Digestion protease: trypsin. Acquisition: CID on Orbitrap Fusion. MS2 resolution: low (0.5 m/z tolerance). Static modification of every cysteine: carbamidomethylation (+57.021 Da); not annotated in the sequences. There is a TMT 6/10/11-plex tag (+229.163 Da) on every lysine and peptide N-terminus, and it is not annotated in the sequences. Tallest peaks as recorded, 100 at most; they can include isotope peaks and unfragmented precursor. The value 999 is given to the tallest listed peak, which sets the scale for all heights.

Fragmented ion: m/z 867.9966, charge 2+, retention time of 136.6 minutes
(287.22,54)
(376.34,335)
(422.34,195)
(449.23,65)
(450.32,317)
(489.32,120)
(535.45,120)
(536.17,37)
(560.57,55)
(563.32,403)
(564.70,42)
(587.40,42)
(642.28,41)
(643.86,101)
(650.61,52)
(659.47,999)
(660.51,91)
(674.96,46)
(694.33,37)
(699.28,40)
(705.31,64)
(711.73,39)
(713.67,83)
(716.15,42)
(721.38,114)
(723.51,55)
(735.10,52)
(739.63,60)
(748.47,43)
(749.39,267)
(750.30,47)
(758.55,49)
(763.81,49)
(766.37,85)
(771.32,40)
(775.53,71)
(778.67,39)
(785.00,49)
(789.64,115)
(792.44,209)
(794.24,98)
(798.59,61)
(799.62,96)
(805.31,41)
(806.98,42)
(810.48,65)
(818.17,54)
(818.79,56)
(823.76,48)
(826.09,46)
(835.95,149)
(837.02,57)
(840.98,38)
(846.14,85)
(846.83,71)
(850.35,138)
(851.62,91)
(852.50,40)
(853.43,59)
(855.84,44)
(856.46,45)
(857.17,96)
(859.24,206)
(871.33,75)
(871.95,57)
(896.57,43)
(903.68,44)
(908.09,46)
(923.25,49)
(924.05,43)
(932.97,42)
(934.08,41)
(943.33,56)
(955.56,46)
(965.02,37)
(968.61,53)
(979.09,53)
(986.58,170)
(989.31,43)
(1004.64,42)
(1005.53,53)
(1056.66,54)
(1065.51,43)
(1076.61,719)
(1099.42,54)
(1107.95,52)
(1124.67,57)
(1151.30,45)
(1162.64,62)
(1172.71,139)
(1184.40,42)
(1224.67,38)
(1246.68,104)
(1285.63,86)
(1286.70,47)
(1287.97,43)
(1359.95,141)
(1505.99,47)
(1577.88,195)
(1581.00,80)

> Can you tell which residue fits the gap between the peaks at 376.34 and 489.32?
Subtraction gives 112.98, which matches the residue mass of leucine or isoleucine (L/I) (113.08).

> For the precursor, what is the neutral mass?
Using (m/z − 1.00728) × 2, the mass is 1733.979 Da.

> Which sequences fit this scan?
* GYLWDPDGLIK [near certain]

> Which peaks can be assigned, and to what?
287.22 [b1], 376.34 [y1], 422.34 [a2], 450.32 [b2], 489.32 [y2], 535.45 [a3], 563.32 [b3], 643.86 [y9^2+], 659.47 [y4], 660.51 [y4 isotope], 721.38 [a4], 749.39 [b4], 750.30 [b4 isotope], 859.24 [parent-H2O^2+], 968.61 [y7-H2O], 986.58 [y7], 1076.61 [b7], 1172.71 [y8], 1246.68 [b9], 1285.63 [y9], 1286.70 [y9 isotope], 1359.95 [b10]

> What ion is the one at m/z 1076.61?
The peak at m/z 1076.61 is b7: the first 7 residues (GYLWDPD), charge 1+.